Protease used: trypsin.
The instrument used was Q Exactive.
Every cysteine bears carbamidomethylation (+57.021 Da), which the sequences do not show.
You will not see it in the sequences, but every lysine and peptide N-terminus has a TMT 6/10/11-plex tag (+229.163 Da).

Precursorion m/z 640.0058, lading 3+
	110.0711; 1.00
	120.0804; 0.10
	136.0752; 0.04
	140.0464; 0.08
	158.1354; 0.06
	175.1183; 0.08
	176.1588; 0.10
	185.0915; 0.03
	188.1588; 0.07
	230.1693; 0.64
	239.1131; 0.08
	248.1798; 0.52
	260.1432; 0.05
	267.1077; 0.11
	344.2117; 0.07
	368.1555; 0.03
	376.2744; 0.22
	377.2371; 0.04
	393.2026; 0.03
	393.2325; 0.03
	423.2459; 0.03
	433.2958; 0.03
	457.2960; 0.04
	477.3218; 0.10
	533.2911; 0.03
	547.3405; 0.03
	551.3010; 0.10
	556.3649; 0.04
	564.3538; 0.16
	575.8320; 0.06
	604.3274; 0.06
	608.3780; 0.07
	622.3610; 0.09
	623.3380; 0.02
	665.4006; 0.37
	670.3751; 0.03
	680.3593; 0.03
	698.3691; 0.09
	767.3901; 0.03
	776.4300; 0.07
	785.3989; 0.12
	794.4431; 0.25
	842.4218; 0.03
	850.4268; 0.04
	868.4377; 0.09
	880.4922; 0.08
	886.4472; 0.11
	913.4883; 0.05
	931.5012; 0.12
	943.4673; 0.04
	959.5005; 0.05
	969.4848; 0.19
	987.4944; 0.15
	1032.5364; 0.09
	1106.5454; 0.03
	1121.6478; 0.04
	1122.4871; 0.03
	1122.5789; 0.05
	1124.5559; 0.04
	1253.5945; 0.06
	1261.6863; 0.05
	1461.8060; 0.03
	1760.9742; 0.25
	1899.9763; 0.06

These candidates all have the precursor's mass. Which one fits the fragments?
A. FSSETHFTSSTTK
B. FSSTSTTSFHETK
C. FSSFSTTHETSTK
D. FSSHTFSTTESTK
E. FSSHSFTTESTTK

Option: C; peptide: FSSFSTTHETSTK.

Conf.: high
Assigned peaks:
110.07  imm H
120.08  imm F
230.17  whole tag
239.11  int. TH
267.11  int. HE
368.16  int. THE
376.27  y1
377.24  b1
477.32  y2
533.29  b3-H2O
551.30  b3
564.35  y3
665.40  y4
670.38  a4
680.36  b4-H2O
698.37  b4
767.39  b5-H2O
776.43  y5-H2O
785.40  b5
794.44  y5
868.44  b6-H2O
886.45  b6
913.49  y6-H2O
931.50  y6
959.50  parent(2+)
969.48  b7-H2O
987.49  b7
1106.55  b8-H2O
1124.56  b8
1253.59  b9